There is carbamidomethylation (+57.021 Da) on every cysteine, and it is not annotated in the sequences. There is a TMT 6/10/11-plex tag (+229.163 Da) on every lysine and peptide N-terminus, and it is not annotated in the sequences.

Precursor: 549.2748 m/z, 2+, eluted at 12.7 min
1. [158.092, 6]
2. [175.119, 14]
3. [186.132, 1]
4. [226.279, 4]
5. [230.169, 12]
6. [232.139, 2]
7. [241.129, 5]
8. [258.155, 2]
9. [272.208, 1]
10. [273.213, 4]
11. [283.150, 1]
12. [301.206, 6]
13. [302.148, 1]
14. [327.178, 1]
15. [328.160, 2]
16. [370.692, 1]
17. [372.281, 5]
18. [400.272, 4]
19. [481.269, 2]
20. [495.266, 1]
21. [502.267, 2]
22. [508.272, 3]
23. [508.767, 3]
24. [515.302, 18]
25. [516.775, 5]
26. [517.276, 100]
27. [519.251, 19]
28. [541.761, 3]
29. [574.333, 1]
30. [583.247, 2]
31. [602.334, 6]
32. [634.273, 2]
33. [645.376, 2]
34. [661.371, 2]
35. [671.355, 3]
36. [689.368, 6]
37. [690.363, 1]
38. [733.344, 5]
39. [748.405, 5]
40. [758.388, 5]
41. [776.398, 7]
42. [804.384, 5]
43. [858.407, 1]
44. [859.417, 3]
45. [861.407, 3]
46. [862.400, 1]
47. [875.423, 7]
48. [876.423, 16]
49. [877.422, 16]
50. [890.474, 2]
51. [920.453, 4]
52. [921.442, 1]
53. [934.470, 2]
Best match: AVDSSSM[Oxidation]R (0.99)
Modified residues: oxidation on M7
Calculated monoisotopic mass: 1096.5386 Da
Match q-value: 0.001
Protein: Transcription elongation regulator 1 (TCERG1, O14776)
Neutral mass: 1096.535 Da
Fragment matches:
mz,ion
175.119,y1
583.247,y5
301.206,b1
400.272,b2
515.302,b3
602.334,b4
689.368,b5
776.398,b6
158.092,y1-NH3
258.155,y2-CH4SO
519.251,y5-CH4SO
733.344,y7-CH4SO
671.355,b5-H2O
758.388,b6-H2O
273.213,a1
372.281,a2
661.371,a5
748.405,a6
517.276,precursor-CH4SO 2+
230.169,cleaved tag

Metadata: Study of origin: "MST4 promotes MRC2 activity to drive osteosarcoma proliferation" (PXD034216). Biological source: Homo sapiens. The sample: strain: SaOS-2; material: osteosarcoma cells; tmt mix: MST4 overexpression and empty vector control, three replicates each. Digestion of the proteins employed trypsin. Run on Orbitrap Fusion, fragmented with HCD.